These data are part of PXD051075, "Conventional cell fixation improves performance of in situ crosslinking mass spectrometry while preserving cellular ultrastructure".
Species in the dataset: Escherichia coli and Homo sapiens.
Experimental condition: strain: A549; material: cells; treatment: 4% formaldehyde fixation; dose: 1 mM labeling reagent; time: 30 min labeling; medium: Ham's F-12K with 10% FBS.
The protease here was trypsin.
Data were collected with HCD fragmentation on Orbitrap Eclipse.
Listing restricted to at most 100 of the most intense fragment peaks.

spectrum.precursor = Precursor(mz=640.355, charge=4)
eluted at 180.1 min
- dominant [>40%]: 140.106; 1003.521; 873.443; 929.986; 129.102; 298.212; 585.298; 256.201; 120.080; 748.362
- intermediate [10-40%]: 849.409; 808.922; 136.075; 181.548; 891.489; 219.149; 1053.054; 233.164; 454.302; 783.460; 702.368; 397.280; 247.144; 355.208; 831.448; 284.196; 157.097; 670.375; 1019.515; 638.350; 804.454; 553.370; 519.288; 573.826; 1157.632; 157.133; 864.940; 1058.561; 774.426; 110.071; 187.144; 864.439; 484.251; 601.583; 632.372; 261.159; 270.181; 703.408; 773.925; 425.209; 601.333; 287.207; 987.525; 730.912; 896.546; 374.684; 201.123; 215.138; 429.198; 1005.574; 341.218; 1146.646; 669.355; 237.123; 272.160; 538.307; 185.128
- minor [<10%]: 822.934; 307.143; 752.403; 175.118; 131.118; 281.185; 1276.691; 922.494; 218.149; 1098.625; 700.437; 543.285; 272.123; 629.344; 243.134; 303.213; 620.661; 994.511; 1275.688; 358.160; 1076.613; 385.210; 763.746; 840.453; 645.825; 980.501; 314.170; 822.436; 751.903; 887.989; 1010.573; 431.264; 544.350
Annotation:
- y2 +AK, 218.149
- y3 +H, 355.208
- y4 +E, 484.251
- y5 +T, 585.298
- y6 +Y, 748.362
- y6^2, 374.684
- y7 +T, 849.409
- y7^2, 425.209
- y9 +AV, 1019.515
- y11^2 +RD, 645.825
- y12^2 +I, 702.368
- y13^2 +V, 751.903
- y14^2 +N, 808.922
- y15^2 +E, 873.443
- y16^2 +L, 929.986
- y17^2 +F, 1003.521
- y17^3, 669.355
- y18^2 +V, 1053.054
- y19^3 +K(+56.03), 763.746
- y20^4 +L, 601.333
- b2 +GV, 157.097
- b3 +L, 270.181
- b4 +K(+56.03), 454.302
- b5 +V, 553.370
- b6 +F, 700.437
- y2-NH3, 201.123
- y15-H2O^2, 864.439
- y17-H2O^2, 994.511
- a2, 129.102
- LE-CO internal, 215.138
- VF-CO internal, 219.149
- FL-CO internal, 233.164
- LE internal, 243.134
- VF internal, 247.144
- K(+56.03)V-CO internal, 256.201
- FL internal, 261.159
- AVT internal, 272.160
- K(+56.03)V internal, 284.196
- LK(+56.03) internal, 298.212
- VLK(+56.03) internal, 397.280
- K(+56.03)VF internal, 431.264
- LK(+56.03)VF internal, 544.350
- immonium H, 110.071
- immonium F, 120.080
- immonium Y, 136.075
- y20^4 isotope, 601.583
- y13^2 isotope, 752.403
- y15-H2O^2 isotope, 864.940
Peptide: GVLK(+56.03)VFLENVIRDAVTYTEHAK [90%]
Mods: propionylation on K4
Elemental formula: C117H188N30O34
Bond coverage: 17 of 21
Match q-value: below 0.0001
From protein: Histone H4 (H4C1, P62805)
Protein positions: 57-78
Protein's organism: Homo sapiens
Measured neutral mass: 2557.391 Da